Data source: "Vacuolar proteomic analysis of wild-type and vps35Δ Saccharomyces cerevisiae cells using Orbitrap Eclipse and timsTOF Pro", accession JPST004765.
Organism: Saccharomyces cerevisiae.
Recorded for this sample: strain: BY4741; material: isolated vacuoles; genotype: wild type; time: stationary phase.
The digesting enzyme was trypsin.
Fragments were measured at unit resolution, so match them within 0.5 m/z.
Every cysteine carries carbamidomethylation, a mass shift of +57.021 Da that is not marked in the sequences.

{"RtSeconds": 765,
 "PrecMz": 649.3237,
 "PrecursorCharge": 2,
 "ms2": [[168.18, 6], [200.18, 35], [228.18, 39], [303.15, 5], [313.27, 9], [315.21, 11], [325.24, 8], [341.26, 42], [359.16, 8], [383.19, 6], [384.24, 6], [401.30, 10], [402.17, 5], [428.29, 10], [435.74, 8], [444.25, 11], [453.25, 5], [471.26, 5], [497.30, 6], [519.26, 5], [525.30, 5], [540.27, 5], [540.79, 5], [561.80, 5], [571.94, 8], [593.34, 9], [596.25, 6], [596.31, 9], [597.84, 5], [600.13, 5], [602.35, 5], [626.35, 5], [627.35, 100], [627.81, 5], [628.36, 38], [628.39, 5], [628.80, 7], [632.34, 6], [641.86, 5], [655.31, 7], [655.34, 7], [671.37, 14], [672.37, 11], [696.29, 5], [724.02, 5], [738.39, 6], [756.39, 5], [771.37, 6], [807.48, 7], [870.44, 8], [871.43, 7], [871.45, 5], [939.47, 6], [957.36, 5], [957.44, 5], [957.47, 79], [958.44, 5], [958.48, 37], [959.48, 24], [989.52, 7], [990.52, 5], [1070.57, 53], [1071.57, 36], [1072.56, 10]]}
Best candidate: NIISNEPGYYK
Confidence in the match: 99%
Calculated monoisotopic mass: 1296.6350 Da | Precursor mass error: -1.7 ppm | Matched intensity: 55% | Cleavages seen: 5 of 10 | Source protein: Putative Xaa-Pro aminopeptidase FRA1 (FRA1, Q07825) | Location: 655-665 | Protein's organism: Saccharomyces cerevisiae | Termini: one end was not made by the enzyme | Stretches of unproven order: N1-I2, P7-K11
Annotation: 627.35 = y5, 957.47 = y8, 1070.57 = y9, 341.26 = b3, 228.18 = b2, 1071.57 = y9+i, 200.18 = a2, 671.37 = b6, 428.29 = b4, 313.27 = a3, 870.44 = y7, 435.74 = y7^2, 807.48 = b8-18, 738.39 = y6-18, 939.47 = y8-18, 958.44 = y8+i, 525.30 = b5-17, 756.39 = y6